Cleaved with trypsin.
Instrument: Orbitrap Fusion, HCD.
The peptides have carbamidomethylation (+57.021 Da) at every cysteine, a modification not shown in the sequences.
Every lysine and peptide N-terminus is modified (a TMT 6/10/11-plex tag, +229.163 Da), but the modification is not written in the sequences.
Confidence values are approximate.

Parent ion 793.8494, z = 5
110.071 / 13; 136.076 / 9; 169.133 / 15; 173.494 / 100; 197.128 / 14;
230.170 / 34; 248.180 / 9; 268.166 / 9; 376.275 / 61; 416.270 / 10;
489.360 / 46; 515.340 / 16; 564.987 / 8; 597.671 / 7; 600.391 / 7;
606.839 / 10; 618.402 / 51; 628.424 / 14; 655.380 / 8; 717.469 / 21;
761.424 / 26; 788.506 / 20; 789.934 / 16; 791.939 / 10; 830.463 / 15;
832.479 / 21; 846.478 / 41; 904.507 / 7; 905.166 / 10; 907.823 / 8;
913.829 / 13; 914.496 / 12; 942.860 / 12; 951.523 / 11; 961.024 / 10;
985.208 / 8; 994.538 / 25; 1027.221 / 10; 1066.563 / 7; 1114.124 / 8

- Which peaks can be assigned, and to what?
  * 376.28 = y1
* 489.36 = y2
* 618.40 = y3
* 717.47 = y4
* 788.51 = y5
* 416.27 = b2
* 515.34 = b3
* 628.42 = b4
* 655.38 = b10(2+)
* 761.42 = b12(2+)
* 789.93 = b13(2+)
* 846.48 = b14(2+)
* 1066.56 = b18(2+)
* 830.46 = b19(3+)
* 913.83 = b21(3+)
* 951.52 = b22(3+)
* 994.54 = b23(3+)
* 600.39 = y3-18
* 169.13 = int. PV-28
* 197.13 = int. PV
* 268.17 = int. GIP
* 110.07 = Imm-H
* 136.08 = Imm-Y
* 230.17 = intact tag

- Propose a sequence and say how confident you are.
  SVVLMSHLGRPDGIPMPDKYSLEPVAVELK [near certain, 99%]

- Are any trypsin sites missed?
  Missed cleavages: 1; C-terminal to K19.

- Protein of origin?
  Phosphoglycerate kinase 1 (PGK1, Q7SIB7), residues 57 to 86; the same sequence is also encoded elsewhere (other genes: 4).